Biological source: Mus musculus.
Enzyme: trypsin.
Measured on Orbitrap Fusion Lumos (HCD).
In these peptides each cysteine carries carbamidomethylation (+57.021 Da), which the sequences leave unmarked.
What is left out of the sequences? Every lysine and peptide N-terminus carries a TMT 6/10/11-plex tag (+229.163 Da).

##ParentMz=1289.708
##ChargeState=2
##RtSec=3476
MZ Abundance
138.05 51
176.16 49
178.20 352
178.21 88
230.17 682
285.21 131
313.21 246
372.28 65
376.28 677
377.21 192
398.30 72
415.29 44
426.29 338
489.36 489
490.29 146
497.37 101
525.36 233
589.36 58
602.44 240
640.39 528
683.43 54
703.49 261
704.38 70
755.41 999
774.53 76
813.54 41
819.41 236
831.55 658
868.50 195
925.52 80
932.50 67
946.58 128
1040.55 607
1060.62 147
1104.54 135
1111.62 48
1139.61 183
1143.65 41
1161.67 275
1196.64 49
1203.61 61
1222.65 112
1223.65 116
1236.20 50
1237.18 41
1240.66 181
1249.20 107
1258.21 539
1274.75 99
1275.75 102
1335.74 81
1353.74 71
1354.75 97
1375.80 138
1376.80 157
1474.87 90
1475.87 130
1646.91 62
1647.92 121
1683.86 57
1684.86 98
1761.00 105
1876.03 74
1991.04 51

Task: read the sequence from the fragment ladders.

The precursor at m/z 1289.708 with charge 2+ has a neutral mass of 2577.401 Da.

Reading from the C-terminal end, the y series starts at water plus a proton (19.018):
y1 376.28: +357.26 = K(+229.16)
y2 489.36: +113.08 = L/I
y3 602.44: +113.08 = L/I
y4 703.49: +101.05 = T
y5 774.53: +71.04 = A
y6 831.55: +57.02 = G
y7 946.58: +115.03 = D
y8 1060.62: +114.04 = N
y9 1161.67: +101.05 = T
y10 1274.75: +113.08 = L/I
y11 1375.80: +101.05 = T
y12 1474.87: +99.07 = V
y14 1646.91: +172.04 = maybe D + G; order not shown
Step from the last y ion to MH+: 931.50 = a stretch that the mass alone does not identify

Stepping through the b ions from the N-terminus, beginning from a proton (1.007):
b1 377.21: +376.20 = M(+15.99) with the terminal +229.16
b2 490.29: +113.08 = L/I
b3 589.36: +99.07 = V
b4 704.38: +115.02 = D
b5 819.41: +115.03 = D
b6 932.50: +113.09 = L/I
b8 1104.54: +172.04 = maybe D + G; order not shown
b9 1203.61: +99.07 = V

Partial sequence: M[Oxidation]LVDDL<gap 172.04>VTLTNDGATLLK. L is written for L/I.

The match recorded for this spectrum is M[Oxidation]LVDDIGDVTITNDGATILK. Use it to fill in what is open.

Gap 172.04 -> GD (172.048)
Total: 2577.398 Da calculated, 2577.401 Da from the precursor.

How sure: 0.99
Ions assigned:
376.28  y1
489.36  y2
602.44  y3
703.49  y4
774.53  y5
831.55  y6
946.58  y7
1060.62  y8
1161.67  y9
1274.75  y10
1375.80  y11
1474.87  y12
1646.91  y14
377.21  b1
490.29  b2
589.36  b3
704.38  b4
819.41  b5
932.50  b6
1104.54  b8
1203.61  b9
813.54  y6-H2O
1143.65  y9-H2O
426.29  b2-CH4SO
525.36  b3-CH4SO
640.39  b4-CH4SO
755.41  b5-CH4SO
868.50  b6-CH4SO
925.52  b7-CH4SO
1040.55  b8-CH4SO
1139.61  b9-CH4SO
1240.66  b10-CH4SO
1353.74  b11-CH4SO
1683.86  b14-CH4SO
230.17  intact tag
1275.75  y10 iso1
1354.75  b11-CH4SO iso1
1376.80  y11 iso1
1475.87  y12 iso1
1647.92  y14 iso1
1684.86  b14-CH4SO iso1